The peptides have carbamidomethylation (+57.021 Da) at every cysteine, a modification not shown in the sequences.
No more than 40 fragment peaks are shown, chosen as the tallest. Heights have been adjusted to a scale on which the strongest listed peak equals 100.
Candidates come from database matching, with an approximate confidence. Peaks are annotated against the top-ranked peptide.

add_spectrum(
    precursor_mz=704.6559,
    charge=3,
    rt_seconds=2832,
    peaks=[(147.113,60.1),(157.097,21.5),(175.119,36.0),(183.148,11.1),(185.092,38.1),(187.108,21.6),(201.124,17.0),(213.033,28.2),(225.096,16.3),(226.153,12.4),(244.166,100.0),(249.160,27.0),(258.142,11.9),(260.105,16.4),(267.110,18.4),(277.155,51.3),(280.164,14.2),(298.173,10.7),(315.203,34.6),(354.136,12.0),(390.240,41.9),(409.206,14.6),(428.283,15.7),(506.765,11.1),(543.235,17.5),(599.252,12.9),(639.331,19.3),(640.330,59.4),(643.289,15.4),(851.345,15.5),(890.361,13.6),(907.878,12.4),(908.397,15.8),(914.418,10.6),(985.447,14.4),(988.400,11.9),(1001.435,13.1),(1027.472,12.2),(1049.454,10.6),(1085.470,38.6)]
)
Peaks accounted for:
m/z 147.113: y1
m/z 157.097: a2
m/z 185.092: b2
m/z 280.164: b3-H2O
m/z 298.173: b3
m/z 315.203: y3-H2O
m/z 354.136: int(SHE)
m/z 543.235: y9²⁺
m/z 643.289: y16³⁺
m/z 851.345: y7
m/z 890.361: b15²⁺
m/z 907.878: y15²⁺
m/z 988.400: y8
m/z 1027.472: b9
m/z 1085.470: y9
Rank 1: SPISHETFQPHDECNSVK (90%)
Modifications: only the fixed ones
Chemical formula: C89H134N26O32S
Theoretical neutral mass: 2110.9378 Da
Share of listed intensity explained: 35%
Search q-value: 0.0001
Protein: ZM domain-containing protein (hpo-34, Q6A2D2)
Position in protein: 1331-1348
Taxon: Caenorhabditis elegans
Order not shown by the fragments: S1-P2, S4-Q9, D12-N15, S16-V17

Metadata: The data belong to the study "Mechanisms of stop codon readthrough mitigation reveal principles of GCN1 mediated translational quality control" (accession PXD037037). Species in the dataset: Caenorhabditis elegans and Homo sapiens. Peptides were produced with trypsin as the protease. Instrument: Q Exactive HF, HCD.